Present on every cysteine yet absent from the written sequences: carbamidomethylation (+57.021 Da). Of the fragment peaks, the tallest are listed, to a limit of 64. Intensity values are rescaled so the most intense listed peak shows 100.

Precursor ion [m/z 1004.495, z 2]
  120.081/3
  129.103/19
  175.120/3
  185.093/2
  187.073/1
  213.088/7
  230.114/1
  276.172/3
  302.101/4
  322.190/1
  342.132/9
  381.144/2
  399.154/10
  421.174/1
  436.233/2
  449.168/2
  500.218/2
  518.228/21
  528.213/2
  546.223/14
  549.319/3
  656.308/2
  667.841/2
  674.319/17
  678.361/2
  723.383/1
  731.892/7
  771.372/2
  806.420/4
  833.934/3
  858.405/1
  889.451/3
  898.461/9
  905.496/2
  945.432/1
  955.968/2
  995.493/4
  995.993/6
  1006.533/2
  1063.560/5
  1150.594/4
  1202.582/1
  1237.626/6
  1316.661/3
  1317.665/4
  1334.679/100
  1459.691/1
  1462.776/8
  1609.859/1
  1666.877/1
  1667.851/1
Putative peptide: PDEGFKPSSGTVQELNFR
Reliability: almost certain, 99%
Alternative assignments: none
Elemental formula: C88H134N24O30
Matched intensity: 92%
Bonds covered: 17 of 17
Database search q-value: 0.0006
Neutral mass: 2006.975 Da
Peptide ends: one end was not made by the enzyme
Residues whose order the peaks leave open: none
Assignments: immonium F (120.081), y1 (175.120), a2 (185.093), int(EG) (187.073), b2 (213.088), int(FK) (276.172), int(DEG) (302.101), y2 (322.190), b3 (342.132), b4-H2O (381.144), b4 (399.154), y3 (436.233), int(DEGF) (449.168), a5 (518.228), b5-H2O (528.213), b5 (546.223), y4 (549.319), b6-H2O (656.308), y12++ (667.841), b6 (674.319), y5 (678.361), y13-NH3++ (723.383), y13++ (731.892), b7 (771.372), y6 (806.420), y15++ (833.934), b8 (858.405), y16-H2O++ (889.451), y16++ (898.461), y7 (905.496), b9 (945.432), y17++ (955.968), p-H2O++ (995.493), p-NH3++ (995.993), y8 (1006.533), y9 (1063.560), y10 (1150.594), b12 (1202.582), y11 (1237.626), y12-H2O (1316.661), y12-H2O isotope (1317.665), y12 (1334.679), b14 (1459.691), y13 (1462.776), y15 (1666.877)

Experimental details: Species of origin: Homo sapiens. Sample details: material: RNA pull-down eluate; treatment: bait: biotinylated antisense HILPS RNA (control). Proteins were digested with trypsin. Spectra from Q Exactive, fragmentation method HCD.